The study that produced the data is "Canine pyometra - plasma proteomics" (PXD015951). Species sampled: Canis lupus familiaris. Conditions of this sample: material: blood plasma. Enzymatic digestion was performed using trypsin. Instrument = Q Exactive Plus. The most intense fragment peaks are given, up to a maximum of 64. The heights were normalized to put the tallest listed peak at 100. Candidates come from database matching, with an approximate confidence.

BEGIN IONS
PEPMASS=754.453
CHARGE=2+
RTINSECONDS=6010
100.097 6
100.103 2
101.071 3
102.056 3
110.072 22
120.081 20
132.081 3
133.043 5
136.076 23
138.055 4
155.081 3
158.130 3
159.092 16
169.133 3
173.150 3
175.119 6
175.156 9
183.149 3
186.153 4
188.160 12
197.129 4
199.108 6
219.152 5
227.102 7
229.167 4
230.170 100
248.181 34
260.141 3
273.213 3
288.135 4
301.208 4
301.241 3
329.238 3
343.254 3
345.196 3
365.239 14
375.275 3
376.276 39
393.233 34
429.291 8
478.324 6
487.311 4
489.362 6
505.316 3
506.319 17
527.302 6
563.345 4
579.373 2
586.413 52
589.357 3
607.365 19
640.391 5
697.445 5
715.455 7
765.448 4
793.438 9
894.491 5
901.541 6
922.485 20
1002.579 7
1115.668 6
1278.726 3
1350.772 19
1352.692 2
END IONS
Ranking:
1) (tmt)-YLTWEPLK(tmt): almost certain
Mods: a TMT 6/10/11-plex tag on the N-terminus and a TMT 6/10/11-plex tag on K8; Formula: C68[13C]8H116N12[15N]2O17; Monoisotopic mass: 1506.8852 Da; Share of listed intensity explained: 65%; Observed mass: 1506.891 Da; Stretches of unproven order: none
Explained peaks:
- 102.056: imm E
- 136.076: imm Y
- 159.092: imm W
- 199.108: int(EP-CO)
- 227.102: int(EP)
- 230.170: cleaved tag
- 260.141: int(TW-CO)
- 288.135: int(TW)
- 365.239: a1
- 376.276: y1
- 393.233: b1
- 478.324: a2
- 489.362: y2
- 506.319: b2
- 579.373: a3
- 586.413: y3
- 589.357: b3-H2O
- 607.365: b3
- 697.445: y4-H2O
- 715.455: y4
- 765.448: a4
- 793.438: b4
- 894.491: a5
- 901.541: y5
- 922.485: b5
- 1002.579: y6
- 1115.668: y7